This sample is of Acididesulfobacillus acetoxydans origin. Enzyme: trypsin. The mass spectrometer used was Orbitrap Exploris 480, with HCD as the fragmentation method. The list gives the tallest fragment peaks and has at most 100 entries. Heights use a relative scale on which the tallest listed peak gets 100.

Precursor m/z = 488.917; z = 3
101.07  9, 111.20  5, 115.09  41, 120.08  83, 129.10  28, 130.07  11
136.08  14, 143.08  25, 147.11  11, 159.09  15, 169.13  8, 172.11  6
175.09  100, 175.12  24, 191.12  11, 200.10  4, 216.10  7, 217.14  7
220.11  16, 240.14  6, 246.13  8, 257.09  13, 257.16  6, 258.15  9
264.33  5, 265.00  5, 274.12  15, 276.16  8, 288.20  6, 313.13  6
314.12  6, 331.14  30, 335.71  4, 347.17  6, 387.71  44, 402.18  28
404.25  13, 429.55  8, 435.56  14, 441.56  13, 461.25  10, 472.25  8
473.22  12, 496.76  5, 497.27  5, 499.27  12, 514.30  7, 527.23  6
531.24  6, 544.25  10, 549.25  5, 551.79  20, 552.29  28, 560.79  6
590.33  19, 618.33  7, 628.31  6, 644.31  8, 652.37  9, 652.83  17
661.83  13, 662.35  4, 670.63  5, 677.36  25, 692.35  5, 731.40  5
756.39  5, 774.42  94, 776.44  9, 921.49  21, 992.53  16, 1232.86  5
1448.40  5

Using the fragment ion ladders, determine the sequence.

Converting the precursor at m/z 488.917 (3+) to neutral mass gives 1463.729 Da.

Start at 19.018 (water plus a proton) and follow the y series from the C-terminus:
y1 147.11: +128.09 = K
y2 276.16: +129.05 = E
y3 404.25: +128.09 = K
y4 590.33: +186.08 = W
y5 677.36: +87.03 = S
y6 774.42: +97.06 = P
y7 921.49: +147.07 = F
y8 992.53: +71.04 = A
How far from the last y ion to MH+? 472.21 = a gap that this step does not resolve

In the b series, reading runs from the N-terminus and begins at a proton (1.007):
b2 143.08: +142.07 = perhaps A + A
b? 473.22: +330.14 = a gap that this step does not resolve
b? 544.25: +71.03 = A

The steps fix <gap 142.07><gap 330.14>AFPSWKEK, where a mass stands for residues that they leave open.

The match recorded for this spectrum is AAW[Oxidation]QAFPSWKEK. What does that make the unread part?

- AA: calculated 142.074, observed 142.07
- W[Oxidation]Q: calculated 330.133, observed 330.14
The peptide's calculated mass is 1463.720 Da.

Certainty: 0.90
Marked peaks:
immonium Q	101.07
a2	115.09
immonium F	120.08
y1-H2O	129.10
y2-NH3^2+	130.07
b2	143.08
y1	147.11
immonium W	159.09
int QA-CO	172.11
int QA	200.10
int AW[Oxidation]-CO	246.13
y2-H2O	258.15
int AW[Oxidation]	274.12
y2	276.16
int W[Oxidation]Q	331.14
int QAF	347.17
y6^2+	387.71
int AW[Oxidation]Q	402.18
y3	404.25
y10^3+	441.56
y7^2+	461.25
b4	473.22
y8^2+	496.76
int PSWK	499.27
b5-NH3	527.23
b5	544.25
int W[Oxidation]QAF	549.25
y9-H2O^2+	551.79
y9-NH3^2+	552.29
y9^2+	560.79
y4	590.33
int PSWKE	628.31
y10-H2O^2+	652.83
y10^2+	661.83
y5	677.36
y6	774.42
y7	921.49
y8	992.53